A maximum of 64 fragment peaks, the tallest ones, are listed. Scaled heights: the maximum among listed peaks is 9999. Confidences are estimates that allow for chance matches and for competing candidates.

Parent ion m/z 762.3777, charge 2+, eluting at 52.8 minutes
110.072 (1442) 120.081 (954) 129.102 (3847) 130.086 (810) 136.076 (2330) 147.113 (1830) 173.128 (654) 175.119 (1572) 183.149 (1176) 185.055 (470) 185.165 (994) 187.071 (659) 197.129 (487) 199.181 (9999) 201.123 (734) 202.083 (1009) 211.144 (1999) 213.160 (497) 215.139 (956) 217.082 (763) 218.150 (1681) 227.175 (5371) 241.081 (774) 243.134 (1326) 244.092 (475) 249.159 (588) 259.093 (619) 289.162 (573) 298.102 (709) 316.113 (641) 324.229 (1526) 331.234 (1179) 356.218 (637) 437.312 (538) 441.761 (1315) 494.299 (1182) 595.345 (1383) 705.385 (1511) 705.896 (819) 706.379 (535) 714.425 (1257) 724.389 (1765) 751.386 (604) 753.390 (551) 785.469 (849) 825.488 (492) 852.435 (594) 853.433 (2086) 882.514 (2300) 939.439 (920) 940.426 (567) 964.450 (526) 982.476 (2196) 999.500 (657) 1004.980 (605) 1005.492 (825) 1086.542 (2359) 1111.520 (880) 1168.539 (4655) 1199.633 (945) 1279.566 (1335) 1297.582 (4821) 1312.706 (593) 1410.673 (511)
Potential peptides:
1. LLEGEEEETYLAK [99%]
Elemental formula: C67H106N14O26
Precursor error: +0.4 ppm
Matched intensity: 62%
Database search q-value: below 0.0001
Precursor neutral mass: 1522.741 Da
Residues whose order the peaks leave open: none
Assigned peaks: 129.102 = y1-18; 130.086 = y1-17; 136.076 = imm(Y); 147.113 = y1; 187.071 = int(EG); 199.181 = a2; 201.123 = y2-17; 215.139 = int(LE-28); 218.150 = y2; 227.175 = b2; 241.081 = int(EE-18); 243.134 = int(LE); 259.093 = int(EE); 298.102 = int(EGE-18); 316.113 = int(EGE); 331.234 = y3; 356.218 = b3; 494.299 = y4; 595.345 = y5; 706.379 = y6-18; 724.389 = y6; 853.433 = y7; 982.476 = y8; 1111.520 = y9; 1168.539 = y10; 1279.566 = y11-18; 1297.582 = y11; 1410.673 = y12

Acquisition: Sampled organism(s): Nasonia vitripennis. The proteins underwent trypsin digestion. Instrument | Q Exactive HF.